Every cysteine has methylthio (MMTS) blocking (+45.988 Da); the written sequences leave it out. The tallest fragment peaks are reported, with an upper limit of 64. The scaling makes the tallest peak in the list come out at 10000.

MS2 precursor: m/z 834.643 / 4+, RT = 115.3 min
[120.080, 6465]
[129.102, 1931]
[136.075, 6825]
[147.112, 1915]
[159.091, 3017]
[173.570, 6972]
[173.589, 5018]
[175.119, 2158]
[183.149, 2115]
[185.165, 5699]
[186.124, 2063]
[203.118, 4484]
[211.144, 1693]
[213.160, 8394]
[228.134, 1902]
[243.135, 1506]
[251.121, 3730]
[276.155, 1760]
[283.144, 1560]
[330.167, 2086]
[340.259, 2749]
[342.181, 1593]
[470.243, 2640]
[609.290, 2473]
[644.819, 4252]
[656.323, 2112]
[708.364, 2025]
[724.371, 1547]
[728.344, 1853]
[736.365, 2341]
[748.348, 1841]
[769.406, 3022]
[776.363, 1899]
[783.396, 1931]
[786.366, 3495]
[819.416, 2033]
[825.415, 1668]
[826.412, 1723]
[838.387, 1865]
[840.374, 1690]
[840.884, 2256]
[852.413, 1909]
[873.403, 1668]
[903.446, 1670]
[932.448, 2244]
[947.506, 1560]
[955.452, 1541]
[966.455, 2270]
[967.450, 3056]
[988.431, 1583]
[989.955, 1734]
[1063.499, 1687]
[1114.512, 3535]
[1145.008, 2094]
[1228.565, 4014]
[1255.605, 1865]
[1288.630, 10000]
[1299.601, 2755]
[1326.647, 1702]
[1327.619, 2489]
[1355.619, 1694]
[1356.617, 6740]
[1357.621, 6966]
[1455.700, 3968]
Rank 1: FMPIMQWLYFDALECLPEDKEALTEEK - 0.90
Formula: C152H227N31O45S4
Theoretical neutral mass: 3334.5310 Da
Backbone bonds with an ion: 11 of 26
Source protein: Ubiquitin-like modifier-activating enzyme 1 (Uba1, Q02053)
Location: 417-443
Taxon: Mus musculus
Precursor neutral mass: 3334.543 Da
Order taken from the database: F1-Q6, W7-L8, A12-L13, E14-L16, P17-D19, E21-E25
Peaks accounted for: y1 147.112, y2 276.155, y7 819.416, y8 947.506, y11 1288.630, y11^2 644.819, y14^2 840.374, y16^2 932.448, y17^2 989.955, y18^2 1063.499, y19^2 1145.008, b6 748.348, b10 1357.621, y1-18 129.102, a2 251.121, internal PIMQ 470.243, internal PIMQW 656.323, internal PIMQWL 769.406, F immonium 120.080, Y immonium 136.075, W immonium 159.091, y14^2 isotope 840.884

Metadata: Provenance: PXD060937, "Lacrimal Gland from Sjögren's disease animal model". The sample under study is from Mus musculus. The sample: material: lacrimal gland; strain: NOR/LtJ (NOD-derived); health: Sjögren's disease model (dry eye); time: 38 weeks of age; extract: urea lysate, S-Trap tryptic digest. The sample was digested using trypsin. Instrument: Orbitrap Fusion ETD (fragmentation by HCD).